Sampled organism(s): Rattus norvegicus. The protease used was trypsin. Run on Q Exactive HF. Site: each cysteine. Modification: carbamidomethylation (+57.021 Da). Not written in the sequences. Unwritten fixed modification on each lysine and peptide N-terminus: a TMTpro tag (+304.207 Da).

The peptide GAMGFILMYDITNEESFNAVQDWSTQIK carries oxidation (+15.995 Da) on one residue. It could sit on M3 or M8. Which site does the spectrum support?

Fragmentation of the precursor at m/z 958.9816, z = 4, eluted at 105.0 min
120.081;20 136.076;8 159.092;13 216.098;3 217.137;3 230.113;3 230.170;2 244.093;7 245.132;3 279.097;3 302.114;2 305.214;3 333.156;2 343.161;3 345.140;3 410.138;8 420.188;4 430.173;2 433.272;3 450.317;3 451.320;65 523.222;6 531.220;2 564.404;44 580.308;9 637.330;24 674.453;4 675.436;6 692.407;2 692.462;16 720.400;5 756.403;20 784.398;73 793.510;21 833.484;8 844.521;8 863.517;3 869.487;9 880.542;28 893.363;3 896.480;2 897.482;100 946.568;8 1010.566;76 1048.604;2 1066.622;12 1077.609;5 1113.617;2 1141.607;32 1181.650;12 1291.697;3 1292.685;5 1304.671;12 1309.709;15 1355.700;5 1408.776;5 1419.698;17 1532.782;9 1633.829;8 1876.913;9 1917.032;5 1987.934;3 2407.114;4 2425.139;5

The modification resides on M3; written in full, GAM[Oxidation]GFILMYDITNEESFNAVQDWSTQIK. b5 at 784.398, b6 at 897.482 and b7 at 1010.566 can be matched with the modification on M3, but not with it on M8.

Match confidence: 0.99
Annotation:
  897.48 b6
  1010.57 b7
  784.40 b5
  451.32 y1
  564.40 y2
  1141.61 b8
  880.54 y5
  637.33 b4
  793.51 y4
  756.40 a5
  120.08 imm. F
  1419.70 b10
  692.46 y3
  1309.71 y8
  159.09 imm. W
  1066.62 y6
  1181.65 y7
  1304.67 b9
  869.49 a6
  1876.91 b14
  1532.78 b11
  580.31 b3
  833.48 b6-CH4SO
  946.57 b7-CH4SO
  410.14 internal MYD
  1633.83 b12
  136.08 imm. Y
  244.09 internal NE
  675.44 y3-NH3
  523.22 internal LMYD
  1355.70 b10-CH4SO
  1292.69 y8-NH3
  1408.78 y9
  720.40 b5-CH4SO
  1077.61 b8-CH4SO
  2425.14 b19
  2407.11 b19-H2O
  420.19 internal SFNA
  674.45 y3-H2O
  433.27 b2
  345.14 internal TNE
  343.16 internal VQD
  216.10 internal TN
  245.13 internal LM
  230.11 internal TQ
  1291.70 y8-H2O
  217.14 internal LM-CO
  863.52 y5-NH3
  305.21 cleaved tag
  1987.93 b15-H2O
  279.10 internal YD
  333.16 internal FNA
  1113.62 a8
  1048.60 y6-H2O
  430.17 internal QDW
  302.11 internal DW